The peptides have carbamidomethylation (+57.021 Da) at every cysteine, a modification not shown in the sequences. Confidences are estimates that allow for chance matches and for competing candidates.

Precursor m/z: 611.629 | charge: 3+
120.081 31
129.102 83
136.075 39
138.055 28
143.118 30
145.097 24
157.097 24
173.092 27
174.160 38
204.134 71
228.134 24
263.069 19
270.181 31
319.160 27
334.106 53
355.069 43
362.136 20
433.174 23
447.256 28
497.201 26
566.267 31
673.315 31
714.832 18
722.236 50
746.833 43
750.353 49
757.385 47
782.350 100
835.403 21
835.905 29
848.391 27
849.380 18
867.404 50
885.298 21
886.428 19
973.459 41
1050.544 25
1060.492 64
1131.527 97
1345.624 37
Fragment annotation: 120.081 is imm. F; 129.102 is a2; 136.075 is imm. Y; 157.097 is b2; 204.134 is y2; 263.069 is internal-M[+15.9949]D; 270.181 is b3; 319.160 is y3; 334.106 is internal-AM[+15.9949]D; 362.136 is internal-M[+15.9949]DV; 433.174 is internal-AM[+15.9949]DV; 447.256 is y4; 566.267 is y10++; 673.315 is y12++; 714.832 is y13-CH4SO++; 746.833 is y13++; 750.353 is y14-CH4SO++; 757.385 is y6; 782.350 is y14++; 835.403 is y16-CH4SO++; 835.905 is y16-CH4SO++ M+1; 867.404 is y16++; 886.428 is y7; 973.459 is y8; 1060.492 is y9; 1131.527 is y10; 1345.624 is y12
Putative peptide: VGIAM[+15.9949]DVASSEFYKDGK [99%]
Backbone bonds with an ion: 13 of 16
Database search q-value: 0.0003
Stretches of unproven order: D6-V7, F12-Y13, G16-K17

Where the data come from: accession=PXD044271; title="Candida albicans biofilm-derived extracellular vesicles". The sample analysed here came from Candida albicans. Experimental condition: strain: SC5314; material: biofilm-derived extracellular vesicles; medium: RPMI 1640 with HEPES; time: 48 h biofilm growth. The peptides come from proteins digested with trypsin. Mass spectrometer: Q Exactive HF.